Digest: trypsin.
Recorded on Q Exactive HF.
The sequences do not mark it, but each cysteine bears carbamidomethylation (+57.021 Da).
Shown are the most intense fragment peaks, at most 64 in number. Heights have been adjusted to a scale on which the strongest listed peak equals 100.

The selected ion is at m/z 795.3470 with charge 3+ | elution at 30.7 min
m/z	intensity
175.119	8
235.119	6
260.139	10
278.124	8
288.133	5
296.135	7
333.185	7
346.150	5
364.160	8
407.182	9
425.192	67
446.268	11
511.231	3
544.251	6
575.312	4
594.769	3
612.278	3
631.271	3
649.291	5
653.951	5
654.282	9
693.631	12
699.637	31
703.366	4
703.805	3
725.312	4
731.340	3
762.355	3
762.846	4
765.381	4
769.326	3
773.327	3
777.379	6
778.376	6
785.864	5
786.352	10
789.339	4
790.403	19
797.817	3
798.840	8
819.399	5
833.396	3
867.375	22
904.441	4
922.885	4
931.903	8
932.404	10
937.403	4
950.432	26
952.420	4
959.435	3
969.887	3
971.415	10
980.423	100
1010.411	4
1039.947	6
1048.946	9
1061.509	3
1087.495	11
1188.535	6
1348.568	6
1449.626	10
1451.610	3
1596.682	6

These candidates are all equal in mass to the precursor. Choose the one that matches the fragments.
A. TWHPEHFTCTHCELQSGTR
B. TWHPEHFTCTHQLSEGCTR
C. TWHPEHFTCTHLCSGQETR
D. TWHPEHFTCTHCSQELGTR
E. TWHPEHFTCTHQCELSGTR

Candidate D. Totals of matched b and y ions: 20 for A, 17 for B, 17 for C, 24 for D and 18 for E.

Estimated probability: 0.99
Marked peaks:
ion	m/z
y1	175.119
internal-HP	235.119
a2	260.139
b2	288.133
y3	333.185
internal-HPE-H2O	346.150
internal-HPE	364.160
b3-H2O	407.182
b3	425.192
y4	446.268
internal-PEHF	511.231
y9++	544.251
y5	575.312
y10++	594.769
internal-PEHFT	612.278
y16+++	653.951
y16+++ isotope	654.282
y17+++	699.637
y6	703.366
y12++	725.312
precursor-H2O+++	789.339
y7	790.403
b12++	797.817
y13++	798.840
y14++	867.375
y15-H2O++	922.885
y15++	931.903
y15++ isotope	932.404
y8	950.432
b15++	969.887
y16-H2O++	971.415
y16++	980.423
y17-H2O++	1039.947
y17++	1048.946
y9	1087.495
y10	1188.535
y11	1348.568
y12	1449.626
y13	1596.682